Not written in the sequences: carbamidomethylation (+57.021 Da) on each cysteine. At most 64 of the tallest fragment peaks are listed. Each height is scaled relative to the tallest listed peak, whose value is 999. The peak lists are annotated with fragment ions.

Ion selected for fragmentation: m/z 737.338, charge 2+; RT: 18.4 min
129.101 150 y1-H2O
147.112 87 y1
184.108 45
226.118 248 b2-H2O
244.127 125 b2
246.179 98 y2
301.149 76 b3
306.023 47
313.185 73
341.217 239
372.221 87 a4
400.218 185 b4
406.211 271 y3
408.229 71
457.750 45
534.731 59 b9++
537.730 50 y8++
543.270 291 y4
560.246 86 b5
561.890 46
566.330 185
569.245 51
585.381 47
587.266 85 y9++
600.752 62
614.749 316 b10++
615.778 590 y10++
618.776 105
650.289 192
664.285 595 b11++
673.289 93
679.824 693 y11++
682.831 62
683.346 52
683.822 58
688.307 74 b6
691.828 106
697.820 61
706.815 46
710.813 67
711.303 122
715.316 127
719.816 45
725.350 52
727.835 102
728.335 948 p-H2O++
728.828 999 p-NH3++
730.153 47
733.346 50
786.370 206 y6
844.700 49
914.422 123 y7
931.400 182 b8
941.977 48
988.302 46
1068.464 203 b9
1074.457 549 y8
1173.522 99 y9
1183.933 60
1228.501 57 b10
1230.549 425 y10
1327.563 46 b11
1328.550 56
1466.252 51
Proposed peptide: DKGVCQGWHCVK
Confidence in the match: 0.99
Modifications: only the fixed ones; Molecular formula: C62H96N20O18S2; Theoretical neutral mass: 1472.6653 Da; Share of listed intensity explained: 75%; Precursor neutral mass: 1472.661 Da

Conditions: Experimental condition: run type: standard. Fragmentation = HCD. The peptides are synthetic standards.